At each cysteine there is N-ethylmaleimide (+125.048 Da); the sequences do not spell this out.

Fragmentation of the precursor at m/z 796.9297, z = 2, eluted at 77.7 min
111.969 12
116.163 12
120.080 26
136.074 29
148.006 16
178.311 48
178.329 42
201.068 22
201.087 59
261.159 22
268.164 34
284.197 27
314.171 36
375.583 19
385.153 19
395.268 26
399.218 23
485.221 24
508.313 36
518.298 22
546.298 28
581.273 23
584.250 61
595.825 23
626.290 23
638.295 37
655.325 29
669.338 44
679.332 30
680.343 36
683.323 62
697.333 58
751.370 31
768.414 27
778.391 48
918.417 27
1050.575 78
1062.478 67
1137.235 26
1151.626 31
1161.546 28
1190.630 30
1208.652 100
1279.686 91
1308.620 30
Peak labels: 120.080: imm. F | 201.087: b2 | 314.171: b3 | 508.313: y4 | 595.825: y12-H2O^2 | 1050.575: y10 | 1151.626: y11 | 1190.630: y12-H2O | 1208.652: y12 | 1279.686: y13
Likeliest peptide: EAIAGTGGTDLVTFLK
Certainty: 90%
Other candidates: n/a
Mods: none | Elemental formula: C71H117N17O24 | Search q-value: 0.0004 | Measured neutral mass: 1591.845 Da | Residues whose order the peaks leave open: E1-A2, G7-V12, T13-K16

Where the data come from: Organisms in this study: Yarrowia lipolytica and Rhodotorula toruloides. Conditions of this sample: strain: IFO0880; material: cells; method: label-free data-dependent acquisition, Orbitrap Fusion Lumos. Proteolysis was carried out with trypsin. Fragmentation mode: HCD.